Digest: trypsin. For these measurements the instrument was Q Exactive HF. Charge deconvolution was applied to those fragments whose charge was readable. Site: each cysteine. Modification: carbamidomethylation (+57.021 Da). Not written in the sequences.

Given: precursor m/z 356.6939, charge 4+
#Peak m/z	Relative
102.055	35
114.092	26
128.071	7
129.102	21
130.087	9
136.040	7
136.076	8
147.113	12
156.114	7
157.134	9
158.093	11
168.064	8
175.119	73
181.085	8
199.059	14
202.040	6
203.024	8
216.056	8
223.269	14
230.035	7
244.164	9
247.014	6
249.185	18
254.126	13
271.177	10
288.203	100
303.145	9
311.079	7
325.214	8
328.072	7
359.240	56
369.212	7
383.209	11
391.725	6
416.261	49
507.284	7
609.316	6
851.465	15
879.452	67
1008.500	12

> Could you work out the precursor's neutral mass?
Taking the proton mass 1.00728 off the m/z and then multiplying by 4 gives 1422.746 Da.

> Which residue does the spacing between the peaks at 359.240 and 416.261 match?
Taking the difference yields 57.021, in agreement with glycine (G), residue mass 57.021.

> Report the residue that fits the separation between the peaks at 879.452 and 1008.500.
Observed 129.048, residue mass 129.043, matched to glutamate (E).

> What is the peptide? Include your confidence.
{"NRPRPSGNEGAIR": "almost certain"}

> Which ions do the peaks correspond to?
288.203: y2
175.119: y1
879.452: b8
359.240: y3
416.261: y4
102.055: immonium E
851.465: a8
254.126: b2-NH3
1008.500: b9
158.093: y1-NH3
383.209: b7 2+
271.177: y2-NH3

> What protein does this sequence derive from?
Suppressor protein STM1 (STM1, P39015), residues 50 to 62.

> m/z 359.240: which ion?
mz=359.240; ion=y3; description=the last 3 residues (AIR), charge 1+

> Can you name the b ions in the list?
b7, b8 and b9.